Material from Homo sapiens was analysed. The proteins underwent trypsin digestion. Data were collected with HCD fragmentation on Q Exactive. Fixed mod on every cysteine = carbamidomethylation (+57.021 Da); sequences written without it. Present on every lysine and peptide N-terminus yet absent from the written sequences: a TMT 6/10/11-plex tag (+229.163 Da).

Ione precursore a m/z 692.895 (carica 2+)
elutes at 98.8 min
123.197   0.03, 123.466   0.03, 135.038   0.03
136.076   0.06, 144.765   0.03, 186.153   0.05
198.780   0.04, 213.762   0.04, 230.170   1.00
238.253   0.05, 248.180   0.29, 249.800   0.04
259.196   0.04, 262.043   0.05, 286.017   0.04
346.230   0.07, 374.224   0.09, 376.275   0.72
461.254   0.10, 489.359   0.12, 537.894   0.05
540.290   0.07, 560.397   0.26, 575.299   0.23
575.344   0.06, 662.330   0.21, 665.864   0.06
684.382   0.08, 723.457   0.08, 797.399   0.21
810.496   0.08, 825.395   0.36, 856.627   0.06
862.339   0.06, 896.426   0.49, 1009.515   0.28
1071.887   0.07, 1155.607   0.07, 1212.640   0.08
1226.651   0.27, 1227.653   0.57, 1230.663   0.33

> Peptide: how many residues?
Number of residues: 9.

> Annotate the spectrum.
376.275 is y1 +K, 489.359 is y2 +I, 560.397 is y3 +A, 723.457 is y4 +Y, 810.496 is y5 +S, 374.224 is b2 +GS, 461.254 is b3 +S, 575.299 is b4 +N, 662.330 is b5 +S, 825.395 is b6 +Y, 896.426 is b7 +A, 1009.515 is b8 +I, 259.196 is a1, 346.230 is a2, 797.399 is a6, 684.382 is prec-NH3++, 136.076 is immonium Y, 230.170 is tag ion

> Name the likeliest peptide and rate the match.
GSSNSYAIK
Chance of being right: 0.99

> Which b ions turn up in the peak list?
b2, b3, b4, b5, b6, b7 and b8.